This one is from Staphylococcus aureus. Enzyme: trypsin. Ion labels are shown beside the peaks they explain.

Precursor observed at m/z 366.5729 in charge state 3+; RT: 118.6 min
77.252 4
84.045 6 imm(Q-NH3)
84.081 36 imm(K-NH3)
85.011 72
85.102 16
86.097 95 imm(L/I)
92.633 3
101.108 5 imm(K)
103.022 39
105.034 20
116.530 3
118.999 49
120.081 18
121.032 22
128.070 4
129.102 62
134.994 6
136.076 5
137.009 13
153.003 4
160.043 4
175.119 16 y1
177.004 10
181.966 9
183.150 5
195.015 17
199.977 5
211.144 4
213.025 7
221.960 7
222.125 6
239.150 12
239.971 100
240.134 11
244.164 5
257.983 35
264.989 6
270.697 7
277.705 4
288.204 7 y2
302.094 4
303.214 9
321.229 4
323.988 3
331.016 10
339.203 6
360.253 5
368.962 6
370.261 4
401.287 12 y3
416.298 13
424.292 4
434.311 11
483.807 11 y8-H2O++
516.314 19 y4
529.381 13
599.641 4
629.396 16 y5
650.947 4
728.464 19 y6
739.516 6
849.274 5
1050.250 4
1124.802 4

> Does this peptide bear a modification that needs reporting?
None.

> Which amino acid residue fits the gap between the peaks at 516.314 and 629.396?
It works out to 113.082, which fits leucine or isoleucine (L/I) (residue mass 113.084).

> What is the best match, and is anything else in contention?
IQKVIDLLR (secure)